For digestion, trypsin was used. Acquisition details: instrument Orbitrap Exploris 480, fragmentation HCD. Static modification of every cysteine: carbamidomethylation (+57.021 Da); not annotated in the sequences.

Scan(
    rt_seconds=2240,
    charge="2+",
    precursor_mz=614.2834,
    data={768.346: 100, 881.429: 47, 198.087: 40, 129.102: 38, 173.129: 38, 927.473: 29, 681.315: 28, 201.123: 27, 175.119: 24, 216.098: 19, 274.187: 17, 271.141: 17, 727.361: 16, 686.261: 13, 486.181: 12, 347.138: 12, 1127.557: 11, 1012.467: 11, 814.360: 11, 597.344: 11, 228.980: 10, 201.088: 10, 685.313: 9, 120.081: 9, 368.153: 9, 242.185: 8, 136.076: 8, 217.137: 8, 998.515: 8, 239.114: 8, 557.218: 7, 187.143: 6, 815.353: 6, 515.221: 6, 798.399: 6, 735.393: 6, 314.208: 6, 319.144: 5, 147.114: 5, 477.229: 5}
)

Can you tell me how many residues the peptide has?
12 residues.

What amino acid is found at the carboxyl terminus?
That is arginine (R).

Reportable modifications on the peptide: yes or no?
Modifications to report: none.

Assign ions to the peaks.
ion	m/z
y1	175.12
y4	477.23
y6	681.32
y7	768.35
y8	881.43
y9	1012.47
b3	216.10
b4	347.14
b3-H2O	198.09
a4	319.14
internal IS-CO	173.13
internal IS	201.12
imm. F	120.08

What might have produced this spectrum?
GSAMISGFCAAR
How sure: 99%

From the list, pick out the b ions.
b3 and b4.

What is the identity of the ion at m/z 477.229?
Identity of m/z 477.229: y4 - the last 4 residues (CAAR), charge 1+.

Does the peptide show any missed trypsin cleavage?
No missed sites.

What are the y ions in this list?
y1, y4, y6, y7, y8 and y9.